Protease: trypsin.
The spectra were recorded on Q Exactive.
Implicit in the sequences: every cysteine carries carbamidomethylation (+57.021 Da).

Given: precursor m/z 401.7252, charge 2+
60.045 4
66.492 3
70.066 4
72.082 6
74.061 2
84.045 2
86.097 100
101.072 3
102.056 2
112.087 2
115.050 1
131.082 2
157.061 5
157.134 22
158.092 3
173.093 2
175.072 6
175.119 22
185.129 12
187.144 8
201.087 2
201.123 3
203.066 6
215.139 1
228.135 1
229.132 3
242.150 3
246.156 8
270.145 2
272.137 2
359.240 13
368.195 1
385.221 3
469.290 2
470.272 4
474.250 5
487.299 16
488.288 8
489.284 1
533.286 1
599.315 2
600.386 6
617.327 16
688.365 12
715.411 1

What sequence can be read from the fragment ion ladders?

With a charge of 2+, the precursor at m/z 401.7252 amounts to 801.436 Da as a neutral molecule.

From a start of water plus a proton (19.018), the y ions read from the C-terminal end:
y1 175.119: +156.101 = R
y2 246.156: +71.037 = A
y3 359.240: +113.084 = L/I
y4 487.299: +128.059 = Q
y5 600.386: +113.087 = L/I
y6 715.411: +115.025 = D
Intact peptide (MH+) less the final y ion: 87.03 = S

The peptide that matches is SDIQIAR, with a calculated mass of 801.434 Da. The masses do not tell L from I, so that choice is not read from the ladders.

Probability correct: 0.99
Explained peaks:
* 60.045 = a(1)
* 84.045 = imm(Q-NH3)
* 86.097 = imm(L/I)
* 101.072 = imm(Q)
* 112.087 = imm(R-NH3)
* 157.134 = internal IA-CO
* 158.092 = y(1)-NH3
* 175.072 = a(2)
* 175.119 = y(1)
* 185.129 = internal IA
* 203.066 = b(2)
* 229.132 = y(2)-NH3
* 242.150 = internal IQ
* 246.156 = y(2)
* 359.240 = y(3)
* 469.290 = y(4)-H2O
* 470.272 = y(4)-NH3
* 487.299 = y(4)
* 600.386 = y(5)
* 715.411 = y(6)